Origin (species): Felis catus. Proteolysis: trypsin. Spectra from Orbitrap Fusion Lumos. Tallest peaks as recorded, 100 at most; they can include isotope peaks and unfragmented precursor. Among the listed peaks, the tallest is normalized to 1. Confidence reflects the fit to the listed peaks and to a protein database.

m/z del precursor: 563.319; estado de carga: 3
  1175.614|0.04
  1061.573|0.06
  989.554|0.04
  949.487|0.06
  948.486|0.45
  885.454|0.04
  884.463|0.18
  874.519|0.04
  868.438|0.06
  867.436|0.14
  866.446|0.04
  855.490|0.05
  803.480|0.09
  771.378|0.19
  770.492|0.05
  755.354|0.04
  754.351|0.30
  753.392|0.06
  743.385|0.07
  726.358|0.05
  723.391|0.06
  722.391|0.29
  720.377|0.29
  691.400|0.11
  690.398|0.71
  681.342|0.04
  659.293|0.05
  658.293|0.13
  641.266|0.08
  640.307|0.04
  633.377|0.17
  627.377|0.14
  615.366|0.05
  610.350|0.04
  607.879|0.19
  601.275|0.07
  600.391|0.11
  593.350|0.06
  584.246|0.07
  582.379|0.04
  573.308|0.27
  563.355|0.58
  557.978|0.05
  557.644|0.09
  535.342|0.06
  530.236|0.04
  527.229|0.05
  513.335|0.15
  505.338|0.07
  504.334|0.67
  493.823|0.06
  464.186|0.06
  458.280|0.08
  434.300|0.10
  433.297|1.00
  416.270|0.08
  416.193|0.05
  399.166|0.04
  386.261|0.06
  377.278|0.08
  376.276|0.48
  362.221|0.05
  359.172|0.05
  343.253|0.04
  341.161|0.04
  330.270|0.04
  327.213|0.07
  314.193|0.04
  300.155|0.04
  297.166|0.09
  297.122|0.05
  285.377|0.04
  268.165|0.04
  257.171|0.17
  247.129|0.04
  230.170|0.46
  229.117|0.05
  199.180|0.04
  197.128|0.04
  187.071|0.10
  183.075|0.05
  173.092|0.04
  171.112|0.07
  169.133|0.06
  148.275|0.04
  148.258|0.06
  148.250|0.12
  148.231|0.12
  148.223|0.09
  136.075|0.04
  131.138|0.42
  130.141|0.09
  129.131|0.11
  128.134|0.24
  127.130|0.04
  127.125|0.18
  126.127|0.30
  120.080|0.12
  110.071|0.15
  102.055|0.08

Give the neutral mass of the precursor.
Computed: 1686.935 Da. Method: (m/z − 1.00728) × 3.

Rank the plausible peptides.
[TMT6plex]-LDDFLDLNHK[TMT6plex]
Estimated probability: 0.99

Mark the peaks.
110.071 = immonium H, 120.080 = immonium F, 126.127 = reporter ion, 127.125 = reporter ion, 127.130 = reporter ion, 128.134 = reporter ion, 129.131 = reporter ion, 130.141 = reporter ion, 131.138 = reporter ion, 230.170 = cleaved tag, 257.171 = y2^2+, 314.193 = y3^2+, 343.253 = b1, 362.221 = y4-NH3^2+, 376.276 = y1, 377.278 = y1 13C, 458.280 = b2, 513.335 = y2, 557.644 = precursor-NH3^3+, 557.978 = precursor-NH3^3+ 13C, 573.308 = b3, 610.350 = y3-NH3, 627.377 = y3, 720.377 = b4, 855.490 = y5, 948.486 = b6, 949.487 = b6 13C, 1061.573 = b7, 1175.614 = b8